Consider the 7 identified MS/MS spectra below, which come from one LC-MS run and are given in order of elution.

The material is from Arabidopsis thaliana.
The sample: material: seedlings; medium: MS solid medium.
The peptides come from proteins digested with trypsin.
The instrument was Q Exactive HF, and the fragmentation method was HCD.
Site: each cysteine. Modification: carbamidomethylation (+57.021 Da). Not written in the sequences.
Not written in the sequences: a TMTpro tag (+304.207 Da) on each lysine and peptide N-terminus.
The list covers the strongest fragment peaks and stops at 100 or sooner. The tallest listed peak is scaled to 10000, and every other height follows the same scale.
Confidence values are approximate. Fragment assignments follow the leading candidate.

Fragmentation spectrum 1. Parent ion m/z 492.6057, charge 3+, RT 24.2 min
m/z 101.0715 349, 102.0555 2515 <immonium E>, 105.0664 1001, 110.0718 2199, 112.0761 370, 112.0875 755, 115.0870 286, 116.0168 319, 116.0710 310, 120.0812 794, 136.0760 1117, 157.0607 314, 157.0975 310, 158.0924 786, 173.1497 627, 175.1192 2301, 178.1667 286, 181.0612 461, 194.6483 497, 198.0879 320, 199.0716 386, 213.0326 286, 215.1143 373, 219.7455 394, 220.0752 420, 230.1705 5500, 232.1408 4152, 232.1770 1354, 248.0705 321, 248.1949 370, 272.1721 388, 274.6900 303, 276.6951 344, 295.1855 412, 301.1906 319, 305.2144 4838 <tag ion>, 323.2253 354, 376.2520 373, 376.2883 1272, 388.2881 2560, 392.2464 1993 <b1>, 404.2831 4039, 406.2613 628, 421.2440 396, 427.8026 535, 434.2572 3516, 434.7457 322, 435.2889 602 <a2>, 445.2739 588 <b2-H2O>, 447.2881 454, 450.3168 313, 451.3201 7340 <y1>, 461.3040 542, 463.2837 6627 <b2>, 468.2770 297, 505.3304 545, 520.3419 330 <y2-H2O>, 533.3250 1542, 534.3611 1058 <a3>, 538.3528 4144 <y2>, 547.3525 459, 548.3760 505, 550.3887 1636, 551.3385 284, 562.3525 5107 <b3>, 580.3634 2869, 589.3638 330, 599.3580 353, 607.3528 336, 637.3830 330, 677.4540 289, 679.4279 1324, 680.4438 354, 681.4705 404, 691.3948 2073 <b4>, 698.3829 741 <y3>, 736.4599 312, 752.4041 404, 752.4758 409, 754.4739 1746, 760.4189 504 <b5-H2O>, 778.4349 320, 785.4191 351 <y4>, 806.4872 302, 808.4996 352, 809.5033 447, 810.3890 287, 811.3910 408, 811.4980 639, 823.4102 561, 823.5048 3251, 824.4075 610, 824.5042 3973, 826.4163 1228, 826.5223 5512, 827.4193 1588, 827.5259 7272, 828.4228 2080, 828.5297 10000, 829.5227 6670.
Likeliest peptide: SAVESCSK
Estimated confidence: secure, 99%
Precursor error: +0.4 ppm
Neutral mass: 1474.795 Da

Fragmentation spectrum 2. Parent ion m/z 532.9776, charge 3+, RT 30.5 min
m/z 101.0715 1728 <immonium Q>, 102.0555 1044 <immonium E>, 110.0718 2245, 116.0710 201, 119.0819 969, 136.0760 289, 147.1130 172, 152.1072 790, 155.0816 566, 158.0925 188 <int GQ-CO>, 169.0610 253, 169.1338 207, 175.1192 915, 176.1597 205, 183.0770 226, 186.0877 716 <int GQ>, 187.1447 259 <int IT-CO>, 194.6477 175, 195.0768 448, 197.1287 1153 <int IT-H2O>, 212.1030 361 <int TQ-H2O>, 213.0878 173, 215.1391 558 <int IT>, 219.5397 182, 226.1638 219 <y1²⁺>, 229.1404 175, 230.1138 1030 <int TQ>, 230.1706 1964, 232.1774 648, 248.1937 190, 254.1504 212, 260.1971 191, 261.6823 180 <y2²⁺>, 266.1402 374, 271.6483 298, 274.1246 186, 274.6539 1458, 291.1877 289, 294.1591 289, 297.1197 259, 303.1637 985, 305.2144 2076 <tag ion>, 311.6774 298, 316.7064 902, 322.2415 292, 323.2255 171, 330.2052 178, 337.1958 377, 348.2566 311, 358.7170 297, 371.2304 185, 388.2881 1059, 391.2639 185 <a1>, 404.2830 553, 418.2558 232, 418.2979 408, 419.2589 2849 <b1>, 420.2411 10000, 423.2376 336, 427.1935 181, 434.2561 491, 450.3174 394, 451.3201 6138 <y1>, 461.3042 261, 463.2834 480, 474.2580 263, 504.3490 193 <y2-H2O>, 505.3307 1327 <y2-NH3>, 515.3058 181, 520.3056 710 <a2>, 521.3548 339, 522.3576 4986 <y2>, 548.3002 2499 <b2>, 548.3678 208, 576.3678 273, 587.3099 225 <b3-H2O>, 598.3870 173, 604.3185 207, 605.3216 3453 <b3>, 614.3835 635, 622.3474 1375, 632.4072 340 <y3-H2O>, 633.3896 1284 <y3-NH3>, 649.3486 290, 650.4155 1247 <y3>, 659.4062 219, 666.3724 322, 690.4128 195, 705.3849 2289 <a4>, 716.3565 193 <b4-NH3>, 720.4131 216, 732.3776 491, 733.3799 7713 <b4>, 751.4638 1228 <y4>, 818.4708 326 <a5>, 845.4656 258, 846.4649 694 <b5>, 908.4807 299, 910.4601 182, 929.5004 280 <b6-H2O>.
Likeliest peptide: NEGQITQAK
Estimated confidence: secure, 99%
Precursor error: -1.2 ppm
Neutral mass: 1595.911 Da

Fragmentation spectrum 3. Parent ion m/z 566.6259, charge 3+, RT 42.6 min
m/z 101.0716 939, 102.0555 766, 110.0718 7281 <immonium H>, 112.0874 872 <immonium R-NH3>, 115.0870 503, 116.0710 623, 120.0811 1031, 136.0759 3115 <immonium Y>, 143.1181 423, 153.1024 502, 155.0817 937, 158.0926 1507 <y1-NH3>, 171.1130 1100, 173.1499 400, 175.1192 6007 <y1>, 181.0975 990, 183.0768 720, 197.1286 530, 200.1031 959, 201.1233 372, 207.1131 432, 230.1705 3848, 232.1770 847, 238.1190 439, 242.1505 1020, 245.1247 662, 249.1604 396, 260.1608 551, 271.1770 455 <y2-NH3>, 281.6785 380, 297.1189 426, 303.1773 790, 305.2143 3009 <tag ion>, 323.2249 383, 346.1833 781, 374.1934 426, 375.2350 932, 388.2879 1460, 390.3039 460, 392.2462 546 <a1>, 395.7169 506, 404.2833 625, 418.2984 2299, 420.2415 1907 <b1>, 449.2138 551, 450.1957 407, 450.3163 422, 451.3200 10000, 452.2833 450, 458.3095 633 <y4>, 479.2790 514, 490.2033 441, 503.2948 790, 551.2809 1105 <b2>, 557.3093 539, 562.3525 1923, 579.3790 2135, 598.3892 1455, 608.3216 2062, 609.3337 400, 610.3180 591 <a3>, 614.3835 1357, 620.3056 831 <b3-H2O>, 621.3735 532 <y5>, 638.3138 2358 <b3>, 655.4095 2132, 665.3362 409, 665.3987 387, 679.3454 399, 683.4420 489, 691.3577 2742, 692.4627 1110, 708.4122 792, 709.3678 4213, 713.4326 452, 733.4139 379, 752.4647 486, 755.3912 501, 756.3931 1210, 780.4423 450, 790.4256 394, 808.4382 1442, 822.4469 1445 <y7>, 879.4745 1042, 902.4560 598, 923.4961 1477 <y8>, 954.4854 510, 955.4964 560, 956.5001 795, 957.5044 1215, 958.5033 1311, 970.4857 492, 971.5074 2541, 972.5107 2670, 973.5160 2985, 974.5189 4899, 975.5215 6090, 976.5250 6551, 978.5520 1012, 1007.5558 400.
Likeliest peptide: DMSHTNSYGLIR
Estimated confidence: secure, 99%
Precursor error: +1.8 ppm
Neutral mass: 1696.856 Da
Probable second peptide in the scan: SSETVAQLQK [z=3] - y1 451.3200, b2 479.2790, y2 579.3790, b3 608.3216, y3 692.4627, b4 709.3678, b5 808.4382, b6 879.4745

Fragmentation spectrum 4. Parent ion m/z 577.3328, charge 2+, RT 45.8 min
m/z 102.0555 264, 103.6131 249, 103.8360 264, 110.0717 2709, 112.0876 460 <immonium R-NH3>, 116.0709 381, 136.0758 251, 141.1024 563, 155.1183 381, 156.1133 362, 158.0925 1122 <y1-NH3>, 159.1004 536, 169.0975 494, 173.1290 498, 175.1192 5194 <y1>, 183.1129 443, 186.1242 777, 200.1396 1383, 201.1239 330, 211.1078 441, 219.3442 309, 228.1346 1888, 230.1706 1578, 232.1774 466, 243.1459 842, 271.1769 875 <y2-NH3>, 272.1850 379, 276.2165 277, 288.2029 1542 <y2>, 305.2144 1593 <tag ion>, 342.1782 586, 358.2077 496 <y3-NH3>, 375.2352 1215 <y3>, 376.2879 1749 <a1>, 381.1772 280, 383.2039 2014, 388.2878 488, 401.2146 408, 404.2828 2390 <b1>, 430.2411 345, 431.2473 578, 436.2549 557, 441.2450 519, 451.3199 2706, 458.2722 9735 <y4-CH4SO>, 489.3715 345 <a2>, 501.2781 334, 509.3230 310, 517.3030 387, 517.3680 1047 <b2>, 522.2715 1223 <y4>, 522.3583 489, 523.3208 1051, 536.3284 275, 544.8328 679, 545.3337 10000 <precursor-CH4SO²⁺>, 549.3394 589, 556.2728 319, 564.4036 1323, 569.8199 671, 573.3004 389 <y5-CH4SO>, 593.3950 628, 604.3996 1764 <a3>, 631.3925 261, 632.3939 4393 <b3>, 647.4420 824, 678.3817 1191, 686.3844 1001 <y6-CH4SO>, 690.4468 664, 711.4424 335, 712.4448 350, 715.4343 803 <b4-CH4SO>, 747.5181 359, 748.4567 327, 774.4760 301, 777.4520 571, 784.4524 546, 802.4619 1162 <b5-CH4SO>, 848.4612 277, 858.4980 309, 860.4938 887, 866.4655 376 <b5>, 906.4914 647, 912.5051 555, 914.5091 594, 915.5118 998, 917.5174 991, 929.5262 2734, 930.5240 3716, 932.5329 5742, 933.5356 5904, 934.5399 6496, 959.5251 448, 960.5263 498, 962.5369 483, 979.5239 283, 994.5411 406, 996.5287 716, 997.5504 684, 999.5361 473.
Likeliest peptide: VLDM[Oxidation]SIR
Estimated confidence: secure, 99%
Precursor error: +1.1 ppm
Neutral mass: 1152.651 Da

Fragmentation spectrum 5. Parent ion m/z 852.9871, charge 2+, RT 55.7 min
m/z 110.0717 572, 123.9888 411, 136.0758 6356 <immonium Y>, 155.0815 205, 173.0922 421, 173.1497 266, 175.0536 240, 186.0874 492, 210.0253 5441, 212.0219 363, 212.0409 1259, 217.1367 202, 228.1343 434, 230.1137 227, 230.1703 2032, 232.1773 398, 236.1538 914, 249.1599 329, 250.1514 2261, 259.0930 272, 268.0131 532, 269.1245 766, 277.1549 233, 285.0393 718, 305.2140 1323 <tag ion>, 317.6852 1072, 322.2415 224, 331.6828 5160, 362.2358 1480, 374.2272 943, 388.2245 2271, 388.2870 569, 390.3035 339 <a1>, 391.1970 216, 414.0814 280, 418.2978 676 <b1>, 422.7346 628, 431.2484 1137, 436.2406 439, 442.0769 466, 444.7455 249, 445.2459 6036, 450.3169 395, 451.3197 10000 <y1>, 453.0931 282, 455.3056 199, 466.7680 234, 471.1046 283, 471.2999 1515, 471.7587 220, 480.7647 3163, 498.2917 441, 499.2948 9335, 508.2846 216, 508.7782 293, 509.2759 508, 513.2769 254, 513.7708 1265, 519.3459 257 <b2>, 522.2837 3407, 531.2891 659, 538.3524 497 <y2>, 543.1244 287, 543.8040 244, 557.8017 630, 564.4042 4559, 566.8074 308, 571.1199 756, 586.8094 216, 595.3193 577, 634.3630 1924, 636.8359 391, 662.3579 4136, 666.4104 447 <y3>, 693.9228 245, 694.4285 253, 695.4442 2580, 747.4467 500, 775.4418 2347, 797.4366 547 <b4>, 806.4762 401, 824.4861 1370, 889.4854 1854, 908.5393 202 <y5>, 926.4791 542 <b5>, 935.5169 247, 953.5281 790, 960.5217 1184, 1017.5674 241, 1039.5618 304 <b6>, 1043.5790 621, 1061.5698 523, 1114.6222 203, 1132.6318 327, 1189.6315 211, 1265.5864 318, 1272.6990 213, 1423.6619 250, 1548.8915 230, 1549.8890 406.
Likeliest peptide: LTYDEIQSK
Estimated confidence: secure, 99%
Precursor error: +0.3 ppm
Neutral mass: 1703.960 Da

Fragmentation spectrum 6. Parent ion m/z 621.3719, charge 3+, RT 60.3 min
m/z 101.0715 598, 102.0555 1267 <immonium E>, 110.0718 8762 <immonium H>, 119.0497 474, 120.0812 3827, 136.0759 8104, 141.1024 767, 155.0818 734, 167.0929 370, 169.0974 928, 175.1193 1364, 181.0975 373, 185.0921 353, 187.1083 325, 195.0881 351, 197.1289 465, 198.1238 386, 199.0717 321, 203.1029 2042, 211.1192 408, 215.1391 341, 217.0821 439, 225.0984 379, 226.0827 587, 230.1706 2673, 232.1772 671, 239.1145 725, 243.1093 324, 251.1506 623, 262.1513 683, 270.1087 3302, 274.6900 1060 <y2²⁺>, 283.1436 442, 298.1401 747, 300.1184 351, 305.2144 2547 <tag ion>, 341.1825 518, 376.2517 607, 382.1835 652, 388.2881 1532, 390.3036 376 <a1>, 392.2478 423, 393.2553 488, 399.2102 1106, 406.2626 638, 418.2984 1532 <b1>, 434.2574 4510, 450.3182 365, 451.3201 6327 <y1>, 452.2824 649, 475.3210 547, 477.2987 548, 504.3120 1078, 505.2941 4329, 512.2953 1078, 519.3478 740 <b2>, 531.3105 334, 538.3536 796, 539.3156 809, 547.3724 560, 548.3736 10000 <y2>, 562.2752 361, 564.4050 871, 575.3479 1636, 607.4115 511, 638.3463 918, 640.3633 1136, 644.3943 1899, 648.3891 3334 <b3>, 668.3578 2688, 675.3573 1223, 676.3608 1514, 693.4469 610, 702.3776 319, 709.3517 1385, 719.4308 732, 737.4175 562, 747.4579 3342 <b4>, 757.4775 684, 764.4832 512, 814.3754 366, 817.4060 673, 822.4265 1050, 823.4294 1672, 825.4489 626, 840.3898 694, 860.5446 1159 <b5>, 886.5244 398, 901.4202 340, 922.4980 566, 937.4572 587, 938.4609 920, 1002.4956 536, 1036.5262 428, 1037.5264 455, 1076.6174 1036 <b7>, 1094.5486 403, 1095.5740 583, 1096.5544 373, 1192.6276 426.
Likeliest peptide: LTEVLTDTHPK
Estimated confidence: probable, 90%
Precursor error: +7.1 ppm
Neutral mass: 1861.094 Da

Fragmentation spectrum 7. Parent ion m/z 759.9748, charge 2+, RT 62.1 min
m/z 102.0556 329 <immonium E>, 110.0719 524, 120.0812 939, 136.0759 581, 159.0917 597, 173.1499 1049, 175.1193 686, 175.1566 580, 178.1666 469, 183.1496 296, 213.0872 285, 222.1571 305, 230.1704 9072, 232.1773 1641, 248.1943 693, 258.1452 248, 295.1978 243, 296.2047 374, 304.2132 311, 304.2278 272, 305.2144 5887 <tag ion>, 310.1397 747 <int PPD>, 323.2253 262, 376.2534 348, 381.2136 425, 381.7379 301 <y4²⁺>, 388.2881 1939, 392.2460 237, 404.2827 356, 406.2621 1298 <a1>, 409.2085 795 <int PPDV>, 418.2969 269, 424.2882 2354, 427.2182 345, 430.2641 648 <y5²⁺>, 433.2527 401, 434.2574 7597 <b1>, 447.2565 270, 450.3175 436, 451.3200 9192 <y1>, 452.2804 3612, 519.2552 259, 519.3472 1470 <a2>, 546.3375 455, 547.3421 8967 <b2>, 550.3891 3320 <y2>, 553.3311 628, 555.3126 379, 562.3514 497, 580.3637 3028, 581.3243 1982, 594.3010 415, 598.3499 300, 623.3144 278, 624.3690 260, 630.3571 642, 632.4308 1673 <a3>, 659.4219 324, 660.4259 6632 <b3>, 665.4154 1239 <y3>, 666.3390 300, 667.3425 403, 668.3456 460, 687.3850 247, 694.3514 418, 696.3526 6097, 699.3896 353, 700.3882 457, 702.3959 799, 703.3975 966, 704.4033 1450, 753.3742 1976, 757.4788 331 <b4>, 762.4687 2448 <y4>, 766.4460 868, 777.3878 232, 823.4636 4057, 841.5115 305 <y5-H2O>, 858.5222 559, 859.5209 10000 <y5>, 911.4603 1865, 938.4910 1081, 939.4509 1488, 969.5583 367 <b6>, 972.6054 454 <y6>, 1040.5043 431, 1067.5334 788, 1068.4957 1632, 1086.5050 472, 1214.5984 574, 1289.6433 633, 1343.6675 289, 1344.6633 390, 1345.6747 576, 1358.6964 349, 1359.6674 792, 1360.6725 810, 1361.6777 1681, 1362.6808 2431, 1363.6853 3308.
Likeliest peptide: ELLPPDVK
Estimated confidence: secure, 99%
Precursor error: +2.4 ppm
Neutral mass: 1517.935 Da